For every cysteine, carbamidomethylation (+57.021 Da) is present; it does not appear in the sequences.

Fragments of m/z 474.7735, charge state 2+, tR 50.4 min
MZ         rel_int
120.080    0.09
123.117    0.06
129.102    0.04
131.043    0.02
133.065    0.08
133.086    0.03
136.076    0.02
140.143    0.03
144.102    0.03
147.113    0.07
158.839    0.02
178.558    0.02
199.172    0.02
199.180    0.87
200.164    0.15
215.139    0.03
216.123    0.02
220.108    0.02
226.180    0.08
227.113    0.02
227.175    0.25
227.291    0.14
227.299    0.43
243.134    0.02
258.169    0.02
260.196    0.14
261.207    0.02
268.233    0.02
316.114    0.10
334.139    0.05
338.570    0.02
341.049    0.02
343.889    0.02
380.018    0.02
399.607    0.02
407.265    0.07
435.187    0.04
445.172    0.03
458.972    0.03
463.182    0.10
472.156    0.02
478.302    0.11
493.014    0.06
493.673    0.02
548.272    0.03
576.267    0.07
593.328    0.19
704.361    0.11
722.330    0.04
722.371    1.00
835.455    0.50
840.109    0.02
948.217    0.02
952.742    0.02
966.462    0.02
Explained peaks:
| m/z | ion |
|---|---|
| 120.080 | imm F |
| 129.102 | y1-H2O |
| 147.113 | y1 |
| 199.180 | a2 |
| 215.139 | int LE-CO |
| 227.175 | b2 |
| 243.134 | int LE |
| 260.196 | y2 |
| 316.114 | int EDA |
| 334.139 | int DAF |
| 407.265 | y3 |
| 463.182 | int EDAF |
| 478.302 | y4 |
| 593.328 | y5 |
| 704.361 | y6-H2O |
| 722.371 | y6 |
| 835.455 | y7 |
Sequence: LLEDAFLK 0.99
Modifications: none
Molecular formula: C45H73N9O13
Precursor error: -0.4 ppm
Matched intensity: 68%
Backbone bonds with an ion: 7 of 7
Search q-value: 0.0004
Protein match: Collagen alpha-1(VI) chain (COL6A1, P12109)
Protein positions: 796-803
Taxon: Homo sapiens
Cleavage: one end was not made by the enzyme
Order not shown by the fragments: none

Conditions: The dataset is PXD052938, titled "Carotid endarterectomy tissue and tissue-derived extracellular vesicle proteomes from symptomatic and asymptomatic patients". Derived from Homo sapiens. Tissue was pulverised and extracted in RIPA buffer. EVs were isolated by collagenase digestion, size exclusion chromatography and density gradient ultracentrifugation. Digestion used the PreOmics iST kit (Lys-C/trypsin). Label-free LC-MS/MS was run on an Orbitrap Exploris 480. Protease: trypsin. Fragment spectra were generated by HCD and measured on Orbitrap Exploris 480.